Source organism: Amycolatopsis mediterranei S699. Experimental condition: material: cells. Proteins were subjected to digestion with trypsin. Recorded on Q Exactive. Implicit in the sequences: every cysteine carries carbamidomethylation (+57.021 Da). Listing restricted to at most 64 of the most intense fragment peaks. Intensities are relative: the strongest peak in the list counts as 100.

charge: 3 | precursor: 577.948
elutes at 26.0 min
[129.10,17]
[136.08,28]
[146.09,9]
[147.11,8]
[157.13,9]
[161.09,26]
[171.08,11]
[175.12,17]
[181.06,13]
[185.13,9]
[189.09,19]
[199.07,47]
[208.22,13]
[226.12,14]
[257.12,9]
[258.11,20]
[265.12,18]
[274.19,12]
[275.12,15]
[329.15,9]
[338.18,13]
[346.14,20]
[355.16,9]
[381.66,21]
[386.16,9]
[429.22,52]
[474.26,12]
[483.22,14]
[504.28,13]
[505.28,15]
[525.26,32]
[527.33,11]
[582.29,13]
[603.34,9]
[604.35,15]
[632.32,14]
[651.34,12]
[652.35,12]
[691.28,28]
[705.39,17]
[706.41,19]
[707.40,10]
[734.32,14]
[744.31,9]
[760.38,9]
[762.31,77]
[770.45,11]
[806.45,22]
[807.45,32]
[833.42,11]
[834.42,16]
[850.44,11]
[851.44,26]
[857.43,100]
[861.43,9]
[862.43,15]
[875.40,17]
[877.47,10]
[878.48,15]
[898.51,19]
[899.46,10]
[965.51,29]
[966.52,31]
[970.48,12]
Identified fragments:
m/z 147.11: y_1
m/z 632.32: y_5
m/z 760.38: y_6
m/z 857.43: y_7
m/z 429.22: y_7^2
m/z 275.12: b_2
m/z 691.28: b_6
m/z 346.14: b_6^2
m/z 762.31: b_7
m/z 381.66: b_7^2
m/z 875.40: b_8
m/z 129.10: y_1-18
m/z 386.16: b_3-18
m/z 744.31: b_7-18
m/z 734.32: a_7
m/z 258.11: internal-GEA
m/z 355.16: internal-PQE
m/z 483.22: internal-PQEQ
m/z 582.29: internal-PQEQV
Best hit: HHETGEALPQEQVEK (99%)
Molecular formula: C73H114N22O27 | Monoisotopic mass: 1730.8224 Da | Share of listed intensity explained: 39% | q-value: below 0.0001